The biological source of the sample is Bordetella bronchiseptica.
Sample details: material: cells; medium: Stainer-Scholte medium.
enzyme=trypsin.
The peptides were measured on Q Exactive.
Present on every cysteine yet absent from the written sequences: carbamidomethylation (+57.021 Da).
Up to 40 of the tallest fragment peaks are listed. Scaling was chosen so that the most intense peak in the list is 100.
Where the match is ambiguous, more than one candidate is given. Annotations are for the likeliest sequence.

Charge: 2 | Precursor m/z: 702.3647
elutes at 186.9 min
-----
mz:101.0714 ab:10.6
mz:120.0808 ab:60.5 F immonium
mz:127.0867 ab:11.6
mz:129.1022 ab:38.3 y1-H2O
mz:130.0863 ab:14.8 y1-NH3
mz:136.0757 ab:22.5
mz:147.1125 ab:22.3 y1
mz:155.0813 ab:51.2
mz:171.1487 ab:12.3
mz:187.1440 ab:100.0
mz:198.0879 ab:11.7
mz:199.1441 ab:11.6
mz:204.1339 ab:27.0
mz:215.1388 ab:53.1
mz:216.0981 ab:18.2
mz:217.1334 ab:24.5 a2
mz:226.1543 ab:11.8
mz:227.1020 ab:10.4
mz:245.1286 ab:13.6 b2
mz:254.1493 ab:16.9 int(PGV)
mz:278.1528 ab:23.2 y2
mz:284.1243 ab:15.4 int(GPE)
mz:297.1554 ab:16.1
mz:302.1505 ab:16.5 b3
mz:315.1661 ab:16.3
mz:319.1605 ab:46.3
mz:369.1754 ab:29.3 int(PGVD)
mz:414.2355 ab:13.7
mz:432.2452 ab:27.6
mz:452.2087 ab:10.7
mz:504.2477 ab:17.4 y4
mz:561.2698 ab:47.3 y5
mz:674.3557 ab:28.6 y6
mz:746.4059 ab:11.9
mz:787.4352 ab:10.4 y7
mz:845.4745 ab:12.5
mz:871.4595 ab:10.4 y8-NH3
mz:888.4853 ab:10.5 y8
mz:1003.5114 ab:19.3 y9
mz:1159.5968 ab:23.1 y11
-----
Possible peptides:
* FPGVDTILGPEMK	99%
Formula: C64H102N14O19S; Theoretical neutral mass: 1402.7166 Da; Error: -1.3 ppm; Protein's organism: Bordetella bronchiseptica